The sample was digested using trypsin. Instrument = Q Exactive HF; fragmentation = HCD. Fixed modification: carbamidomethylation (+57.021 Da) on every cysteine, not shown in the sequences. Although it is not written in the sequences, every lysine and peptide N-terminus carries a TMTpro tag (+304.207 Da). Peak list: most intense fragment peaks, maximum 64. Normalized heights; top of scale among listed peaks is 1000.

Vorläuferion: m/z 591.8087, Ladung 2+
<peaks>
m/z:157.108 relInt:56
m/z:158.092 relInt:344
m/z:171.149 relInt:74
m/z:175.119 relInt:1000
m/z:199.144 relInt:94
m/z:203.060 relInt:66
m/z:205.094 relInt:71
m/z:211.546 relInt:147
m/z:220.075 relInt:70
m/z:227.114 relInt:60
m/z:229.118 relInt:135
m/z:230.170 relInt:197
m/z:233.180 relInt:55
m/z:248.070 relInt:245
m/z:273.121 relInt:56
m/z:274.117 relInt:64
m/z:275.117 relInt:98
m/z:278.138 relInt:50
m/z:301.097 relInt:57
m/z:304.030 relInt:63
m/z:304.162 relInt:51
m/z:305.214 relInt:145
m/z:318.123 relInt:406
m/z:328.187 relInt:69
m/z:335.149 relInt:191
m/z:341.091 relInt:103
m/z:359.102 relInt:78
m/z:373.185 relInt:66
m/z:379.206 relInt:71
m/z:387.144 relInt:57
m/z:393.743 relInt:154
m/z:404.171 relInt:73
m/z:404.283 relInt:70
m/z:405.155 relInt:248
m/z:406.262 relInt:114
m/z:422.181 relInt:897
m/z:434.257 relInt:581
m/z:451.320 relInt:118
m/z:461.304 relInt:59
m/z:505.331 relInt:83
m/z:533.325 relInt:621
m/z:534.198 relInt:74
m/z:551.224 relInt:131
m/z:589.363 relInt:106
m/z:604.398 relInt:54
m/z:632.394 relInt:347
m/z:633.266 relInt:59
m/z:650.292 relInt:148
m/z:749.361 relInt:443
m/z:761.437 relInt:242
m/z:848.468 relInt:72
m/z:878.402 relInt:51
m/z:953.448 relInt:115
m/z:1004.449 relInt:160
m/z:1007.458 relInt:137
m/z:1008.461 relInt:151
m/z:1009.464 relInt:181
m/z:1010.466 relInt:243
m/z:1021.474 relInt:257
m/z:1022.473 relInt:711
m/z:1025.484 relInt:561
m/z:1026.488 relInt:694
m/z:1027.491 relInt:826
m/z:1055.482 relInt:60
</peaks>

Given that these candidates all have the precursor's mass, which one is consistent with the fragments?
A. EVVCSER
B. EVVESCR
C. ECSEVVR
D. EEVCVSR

Result: B, EVVESCR.

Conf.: 99%
Assigned peaks: y(1)+ = 175.119, y(2)+ = 335.149, y(3)+ = 422.181, y(4)+ = 551.224, y(5)+ = 650.292, y(6)+ = 749.361, b(1)+ = 434.257, b(2)+ = 533.325, b(3)+ = 632.394, b(4)+ = 761.437, b(5)+ = 848.468, y(1)-H2O+ = 157.108, y(1)-NH3+ = 158.092, y(2)-NH3+ = 318.123, y(3)-H2O+ = 404.171, y(3)-NH3+ = 405.155, y(4)-NH3+ = 534.198, y(5)-NH3+ = 633.266, a(1)+ = 406.262, a(2)+ = 505.331, a(3)+ = 604.398, VV-CO internal = 171.149, VV internal = 199.144, SC-CO internal = 220.075, VE internal = 229.118, SC internal = 248.070, VVE internal = 328.187, intact tag = 305.214